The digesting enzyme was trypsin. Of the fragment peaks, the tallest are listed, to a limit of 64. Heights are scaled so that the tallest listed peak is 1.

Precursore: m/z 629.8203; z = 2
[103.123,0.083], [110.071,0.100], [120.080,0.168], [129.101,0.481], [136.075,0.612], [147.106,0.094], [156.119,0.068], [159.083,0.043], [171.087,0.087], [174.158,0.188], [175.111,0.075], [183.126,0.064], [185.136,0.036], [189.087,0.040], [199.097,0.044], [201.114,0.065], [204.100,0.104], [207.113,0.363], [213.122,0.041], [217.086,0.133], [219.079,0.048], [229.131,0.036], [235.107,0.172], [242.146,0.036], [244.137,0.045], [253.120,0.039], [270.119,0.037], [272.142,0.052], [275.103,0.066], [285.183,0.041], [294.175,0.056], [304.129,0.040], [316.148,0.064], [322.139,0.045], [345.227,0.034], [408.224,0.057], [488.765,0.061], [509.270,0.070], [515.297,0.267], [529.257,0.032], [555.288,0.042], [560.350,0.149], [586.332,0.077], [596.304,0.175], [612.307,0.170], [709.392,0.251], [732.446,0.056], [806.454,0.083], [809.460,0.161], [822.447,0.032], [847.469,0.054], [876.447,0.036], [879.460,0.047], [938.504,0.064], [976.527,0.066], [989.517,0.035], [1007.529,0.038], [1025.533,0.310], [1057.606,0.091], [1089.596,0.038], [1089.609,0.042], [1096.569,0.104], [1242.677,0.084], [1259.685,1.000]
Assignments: 408.224 y3 +NFK | 509.270 y4 +T | 596.304 y5 +S | 709.392 y6 +L | 235.107 b2 +YA | 322.139 b3 +S | 129.101 y1-H2O | 304.129 b3-H2O | 207.113 a2 | 316.148 internal-SEV | 120.080 F immonium | 136.075 Y immonium
Call: YASEVLSTNFK
Conf.: very likely, 95%
Modifications: none; Intensity explained: 34%; Bond coverage: 6 of 10; Termini: one end was not made by the enzyme; Stretches of unproven order: Y1-A2, E4-V5, N9-K11